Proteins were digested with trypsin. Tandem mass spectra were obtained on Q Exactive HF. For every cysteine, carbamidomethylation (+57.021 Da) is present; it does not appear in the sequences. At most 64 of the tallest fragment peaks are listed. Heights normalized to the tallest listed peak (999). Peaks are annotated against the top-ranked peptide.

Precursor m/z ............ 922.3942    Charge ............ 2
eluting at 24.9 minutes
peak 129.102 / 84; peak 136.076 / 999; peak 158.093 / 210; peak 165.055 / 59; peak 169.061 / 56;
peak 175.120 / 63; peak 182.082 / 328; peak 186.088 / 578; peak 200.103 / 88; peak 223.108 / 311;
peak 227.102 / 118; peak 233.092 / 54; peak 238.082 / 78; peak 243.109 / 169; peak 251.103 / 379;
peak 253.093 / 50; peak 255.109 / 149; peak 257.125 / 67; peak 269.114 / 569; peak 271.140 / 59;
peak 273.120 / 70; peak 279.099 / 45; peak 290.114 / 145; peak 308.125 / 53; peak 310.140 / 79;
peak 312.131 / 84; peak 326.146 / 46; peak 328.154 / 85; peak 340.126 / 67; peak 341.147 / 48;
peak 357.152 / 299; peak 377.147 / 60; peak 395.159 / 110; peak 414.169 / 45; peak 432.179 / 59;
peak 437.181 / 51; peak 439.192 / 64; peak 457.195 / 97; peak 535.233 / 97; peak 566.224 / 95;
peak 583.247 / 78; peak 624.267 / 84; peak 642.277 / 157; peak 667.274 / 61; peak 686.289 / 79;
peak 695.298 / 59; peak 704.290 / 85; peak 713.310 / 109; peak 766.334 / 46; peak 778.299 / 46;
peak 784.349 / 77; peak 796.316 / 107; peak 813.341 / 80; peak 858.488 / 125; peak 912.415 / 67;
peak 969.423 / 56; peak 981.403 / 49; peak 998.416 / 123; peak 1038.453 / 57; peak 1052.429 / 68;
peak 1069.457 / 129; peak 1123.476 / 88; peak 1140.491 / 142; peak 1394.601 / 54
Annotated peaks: 136.076 = imm. Y, 186.088 = b2, 269.114 = y2, 251.103 = y2-H2O, 182.082 = y1, 357.152 = b4, 158.093 = a2, 243.109 = b3, 642.277 = PETEGQ internal, 255.109 = QGS-H2O internal, 290.114 = GSY-H2O internal, 1140.491 = b12, 1069.457 = b11, 998.416 = b10, 227.102 = PE internal, 395.159 = GSYS internal, 796.316 = b8-NH3, 457.195 = PETE internal, 566.224 = b6-NH3, 200.103 = QA internal, 1123.476 = b12-NH3, 704.290 = y6, 813.341 = b8, 583.247 = b6, 273.120 = QGS internal, 1052.429 = b11-NH3, 257.125 = GQA internal, 340.126 = b4-NH3, 667.274 = b7-NH3, 432.179 = y3, 271.140 = QAA internal, 169.061 = b2-NH3, 1394.601 = b15-H2O, 308.125 = GSY internal, 437.181 = b5-NH3, 341.147 = NPE internal, 414.169 = y3-H2O
Sequence: NAGNPETEGQAAQGSYSY [near certain]
Monoisotopic mass: 1842.7656 Da
Precursor error: +4.4 ppm
Share of listed intensity explained: 74%
Cleavages seen: 11 of 17
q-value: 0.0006
Precursor neutral mass: 1842.774 Da
Cleavage: one end was not made by the enzyme
Order not shown by the fragments: N1-A2, P5-E6, T7-E8, G9-Q10, Q13-S15